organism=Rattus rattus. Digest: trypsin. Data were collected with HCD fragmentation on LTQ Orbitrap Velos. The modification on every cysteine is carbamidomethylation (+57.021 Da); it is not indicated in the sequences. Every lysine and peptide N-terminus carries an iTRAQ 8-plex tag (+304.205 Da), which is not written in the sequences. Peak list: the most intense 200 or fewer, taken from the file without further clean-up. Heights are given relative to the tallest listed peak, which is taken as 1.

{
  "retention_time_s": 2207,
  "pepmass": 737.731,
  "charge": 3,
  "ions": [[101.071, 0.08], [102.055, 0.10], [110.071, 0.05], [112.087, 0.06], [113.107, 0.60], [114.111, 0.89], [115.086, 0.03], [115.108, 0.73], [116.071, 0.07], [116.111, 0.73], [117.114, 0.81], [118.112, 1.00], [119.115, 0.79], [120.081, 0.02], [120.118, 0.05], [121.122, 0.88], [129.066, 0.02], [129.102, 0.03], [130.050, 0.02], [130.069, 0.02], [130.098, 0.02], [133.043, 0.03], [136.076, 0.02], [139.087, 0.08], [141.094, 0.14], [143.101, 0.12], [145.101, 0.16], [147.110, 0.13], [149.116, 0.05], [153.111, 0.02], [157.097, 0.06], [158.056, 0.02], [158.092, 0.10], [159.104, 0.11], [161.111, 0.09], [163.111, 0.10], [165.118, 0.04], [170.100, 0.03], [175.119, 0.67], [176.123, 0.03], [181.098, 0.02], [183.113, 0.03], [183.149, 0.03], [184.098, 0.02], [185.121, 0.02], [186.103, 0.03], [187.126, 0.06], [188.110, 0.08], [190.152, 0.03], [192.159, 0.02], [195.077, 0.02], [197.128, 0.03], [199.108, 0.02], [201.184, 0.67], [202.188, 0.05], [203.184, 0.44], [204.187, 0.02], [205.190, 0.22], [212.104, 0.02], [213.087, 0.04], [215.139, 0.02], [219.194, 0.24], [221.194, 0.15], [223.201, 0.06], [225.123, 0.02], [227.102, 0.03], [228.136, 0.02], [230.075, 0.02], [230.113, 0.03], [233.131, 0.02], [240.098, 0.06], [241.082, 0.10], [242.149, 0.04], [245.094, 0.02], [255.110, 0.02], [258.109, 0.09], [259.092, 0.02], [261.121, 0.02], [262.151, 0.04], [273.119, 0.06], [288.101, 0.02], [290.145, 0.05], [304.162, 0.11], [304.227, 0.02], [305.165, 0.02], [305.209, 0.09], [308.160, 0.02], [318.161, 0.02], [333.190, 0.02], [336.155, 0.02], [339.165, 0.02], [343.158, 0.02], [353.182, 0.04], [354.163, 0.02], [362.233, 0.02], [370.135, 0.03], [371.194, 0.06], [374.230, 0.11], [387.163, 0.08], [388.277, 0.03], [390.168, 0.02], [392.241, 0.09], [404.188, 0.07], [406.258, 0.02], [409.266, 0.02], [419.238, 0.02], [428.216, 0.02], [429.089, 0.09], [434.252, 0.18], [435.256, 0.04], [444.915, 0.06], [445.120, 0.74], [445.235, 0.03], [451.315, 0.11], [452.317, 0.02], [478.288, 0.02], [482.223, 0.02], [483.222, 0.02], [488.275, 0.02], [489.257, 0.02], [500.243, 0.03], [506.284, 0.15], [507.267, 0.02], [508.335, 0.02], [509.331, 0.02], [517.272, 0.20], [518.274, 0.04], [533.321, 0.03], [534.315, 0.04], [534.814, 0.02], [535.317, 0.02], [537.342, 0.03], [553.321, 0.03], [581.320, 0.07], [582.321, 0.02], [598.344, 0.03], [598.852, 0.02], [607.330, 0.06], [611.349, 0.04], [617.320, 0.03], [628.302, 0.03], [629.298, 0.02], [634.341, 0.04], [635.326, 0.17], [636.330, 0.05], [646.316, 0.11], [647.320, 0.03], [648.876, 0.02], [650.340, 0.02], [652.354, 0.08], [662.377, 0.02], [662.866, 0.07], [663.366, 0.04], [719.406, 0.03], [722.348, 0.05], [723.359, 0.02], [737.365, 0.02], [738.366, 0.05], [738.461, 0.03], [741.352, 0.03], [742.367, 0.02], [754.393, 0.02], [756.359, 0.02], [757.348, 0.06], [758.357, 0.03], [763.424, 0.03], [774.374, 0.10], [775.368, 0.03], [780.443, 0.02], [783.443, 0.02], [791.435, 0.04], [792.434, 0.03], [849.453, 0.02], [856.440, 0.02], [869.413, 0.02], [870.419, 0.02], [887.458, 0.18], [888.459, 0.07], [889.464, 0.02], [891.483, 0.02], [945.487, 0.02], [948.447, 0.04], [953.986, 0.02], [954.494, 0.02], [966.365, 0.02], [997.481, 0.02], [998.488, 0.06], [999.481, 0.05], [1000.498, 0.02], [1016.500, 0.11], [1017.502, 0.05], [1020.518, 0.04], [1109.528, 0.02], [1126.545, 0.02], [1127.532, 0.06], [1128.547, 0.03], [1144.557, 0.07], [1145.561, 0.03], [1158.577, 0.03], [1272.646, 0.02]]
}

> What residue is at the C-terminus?
It is arginine (R).

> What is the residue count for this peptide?
Peptide length = 13 residues.

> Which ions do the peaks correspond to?
reporter = 118.112, reporter = 114.111, reporter = 121.122, reporter = 117.114, reporter = 119.115, reporter = 115.108, reporter = 116.111, y1 = 175.119, reporter = 113.107, y4 = 517.272, y7 = 887.458, b3 = 635.326, b2 = 506.284, y5 = 646.316, y8 = 1016.500, y6 = 774.374, immonium E = 102.055, y1-NH3 = 158.092, b1 = 392.241, intact tag = 305.209, immonium Q = 101.071, y3-NH3 = 387.163, b6++ = 662.866, y9 = 1144.557, y3 = 404.188, y7 isotope = 888.459, y8-H2O = 998.488, y6-NH3 = 757.348, y9-NH3 = 1127.532, a3 = 607.330, immonium R-NH3 = 112.087, y2-NH3 = 273.119, int(QEL) = 371.194, y2 = 290.145, reporter = 120.118, y8 isotope = 1017.502, y8-H2O isotope = 999.481, b3 isotope = 636.330, y4 isotope = 518.274, b6++ isotope = 663.366, b4++ = 534.315, int(QEL-H2O) = 353.182, y5-H2O = 628.302, y9 isotope = 1145.561, y4-NH3 = 500.243, y1 isotope = 176.123, b5++ = 598.344, b3-H2O = 617.320, y5 isotope = 647.320, y6 isotope = 775.368, y9-NH3 isotope = 1128.547, y6-NH3 isotope = 758.357, b7++ = 719.406, b8++ = 783.443, b4++ 2nd isotope = 535.317, b2-H2O = 488.275, b4++ isotope = 534.814, y7-NH3 = 870.419, y5-H2O isotope = 629.298, y9-H2O = 1126.545, b2-NH3 = 489.257, y8-H2O 2nd isotope = 1000.498, a2 = 478.288, y6-H2O = 756.359, b5++ isotope = 598.852, int(LND) = 343.158, y7 2nd isotope = 889.464

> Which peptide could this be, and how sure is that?
SNEKQELQELNDR
Certainty: 99%

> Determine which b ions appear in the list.
b1, b2, b3, b4, b5, b6, b7 and b8.

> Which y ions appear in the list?
y1, y2, y3, y4, y5, y6, y7, y8 and y9.

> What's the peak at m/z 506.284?
The peak at m/z 506.284 is the ion b2, which here means the first 2 residues (SN), charge 1+.